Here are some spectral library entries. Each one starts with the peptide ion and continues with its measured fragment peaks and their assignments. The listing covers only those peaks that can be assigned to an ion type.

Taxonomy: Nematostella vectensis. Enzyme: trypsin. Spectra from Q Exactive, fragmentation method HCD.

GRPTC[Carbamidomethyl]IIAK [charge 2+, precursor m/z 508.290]
74.061 29 imm(T)
84.081 44 imm(K-NH3)
86.097 100 imm(L/I)
101.108 3 imm(K)
129.102 72 y1-H2O
130.086 27 y1-NH3
147.113 49 y1
197.103 15 b2-NH3
200.139 12 y2-H2O
201.123 2 y2-NH3
214.130 10 b2
218.150 54 y2
277.628 3 b5-H2O++
286.634 10 b5++
331.235 3 y3
343.177 19 b6++
399.718 12 b7++
401.727 8 y7++
435.237 2 b8++
572.260 18 b5
657.350 10 a6
685.343 39 b6
770.434 12 a7
798.428 25 b7
802.456 3 y7
841.467 3 a8
869.460 16 b8
Certainty: 95%

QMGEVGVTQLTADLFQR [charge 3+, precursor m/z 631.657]
157.097 7 int. VG
175.119 34 y1
187.071 27 int. GE
197.128 8 int. LT-H2O
201.124 15 int. VT
212.103 13 int. TQ-H2O
215.139 9 int. LT
229.118 10 int. EV
230.114 28 int. TQ
289.134 7 a3
429.142 8 b4-NH3
450.245 26 y3
546.290 8 y9++
563.327 45 y4
584.247 11 b6-H2O
585.243 7 b6-NH3
602.258 13 b6
678.358 42 y5
683.319 14 b7-H2O
701.321 8 b7
749.392 55 y6
850.442 100 y7
912.426 8 b9-H2O
963.521 42 y8
Certainty: 99%

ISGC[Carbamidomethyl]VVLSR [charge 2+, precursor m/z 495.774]
72.081 83 imm(V)
86.097 100 imm(L/I)
133.043 6 imm(C(cam))
158.092 4 y1-NH3
173.128 19 a2
175.119 14 y1
201.123 13 b2
240.135 6 b3-H2O
375.235 5 y3
474.305 8 y4
573.372 10 y5
790.425 12 y7
877.455 13 y8
Certainty: 99%